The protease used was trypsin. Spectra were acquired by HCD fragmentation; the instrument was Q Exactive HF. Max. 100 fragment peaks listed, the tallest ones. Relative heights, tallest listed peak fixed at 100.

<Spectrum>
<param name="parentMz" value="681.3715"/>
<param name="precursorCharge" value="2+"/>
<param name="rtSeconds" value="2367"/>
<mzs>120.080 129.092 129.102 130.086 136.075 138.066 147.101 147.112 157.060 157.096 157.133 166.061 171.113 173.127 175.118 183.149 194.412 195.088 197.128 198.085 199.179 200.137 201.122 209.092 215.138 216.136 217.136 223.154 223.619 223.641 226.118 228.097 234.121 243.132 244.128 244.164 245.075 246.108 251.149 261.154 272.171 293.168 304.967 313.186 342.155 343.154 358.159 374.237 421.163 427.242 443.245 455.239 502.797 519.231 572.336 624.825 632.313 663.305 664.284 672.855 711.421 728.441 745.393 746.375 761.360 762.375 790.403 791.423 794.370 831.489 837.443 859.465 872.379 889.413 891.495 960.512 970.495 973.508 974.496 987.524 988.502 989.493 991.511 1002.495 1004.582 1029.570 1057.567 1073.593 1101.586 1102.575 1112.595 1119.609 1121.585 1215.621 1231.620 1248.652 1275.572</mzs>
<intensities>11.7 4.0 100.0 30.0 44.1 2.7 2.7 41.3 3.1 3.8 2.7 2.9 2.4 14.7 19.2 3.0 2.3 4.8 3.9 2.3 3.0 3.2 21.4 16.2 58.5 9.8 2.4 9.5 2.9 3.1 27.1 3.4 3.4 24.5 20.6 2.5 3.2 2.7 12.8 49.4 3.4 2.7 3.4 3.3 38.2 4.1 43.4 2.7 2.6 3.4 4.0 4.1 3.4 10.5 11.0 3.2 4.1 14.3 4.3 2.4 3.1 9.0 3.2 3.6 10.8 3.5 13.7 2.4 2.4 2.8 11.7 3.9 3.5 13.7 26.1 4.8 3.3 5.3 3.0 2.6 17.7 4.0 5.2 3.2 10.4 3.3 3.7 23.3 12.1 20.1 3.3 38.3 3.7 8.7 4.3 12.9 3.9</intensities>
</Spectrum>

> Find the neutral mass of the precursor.
1360.728 Da = 2 × (m/z − 1.00728).

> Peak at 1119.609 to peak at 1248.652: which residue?
The gap is 129.043, which matches glutamate (E), residue mass 129.043.

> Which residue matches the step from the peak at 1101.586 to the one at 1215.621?
A residue mass of 114.043, that of asparagine (N), matches the observed gap of 114.035.

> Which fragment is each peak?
[(147.112, "y1+ +K"), (261.154, "y2+ +N"), (374.237, "y3+ +I"), (572.336, "y5+ +PT"), (728.441, "y6+ +R"), (891.495, "y7+ +Y"), (1004.582, "y8+ +I"), (502.797, "y8++"), (1119.609, "y9+ +D"), (1248.652, "y10+ +E"), (624.825, "y10++"), (243.132, "b2+ +LE"), (358.159, "b3+ +D"), (790.403, "b6+ +IYR"), (988.502, "b8+ +PT"), (1101.586, "b9+ +I"), (1215.621, "b10+ +N"), (129.102, "y1-H2O+"), (130.086, "y1-NH3+"), (244.128, "y2-NH3+"), (1102.575, "y9-NH3+"), (1231.620, "y10-NH3+"), (970.495, "b8-H2O+"), (215.138, "a2+"), (960.512, "a8+"), (1073.593, "a9+"), (672.855, "p-NH3++"), (245.075, "int(ED)"), (136.075, "Imm-Y")]

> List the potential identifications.
LEDIYRPTINK (0.99)

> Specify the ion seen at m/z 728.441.
m/z 728.441 is y6+: the last 6 residues (RPTINK), charge 1+.

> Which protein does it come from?
WD repeat-containing protein 91 (Wdr91, Q7TMQ7), residues 76 to 86.

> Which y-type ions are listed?
y1, y2, y3, y5, y6, y7, y8, y9 and y10.

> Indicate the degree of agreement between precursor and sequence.
m/z calculated: 681.3748. Resulting error: -4.9 ppm.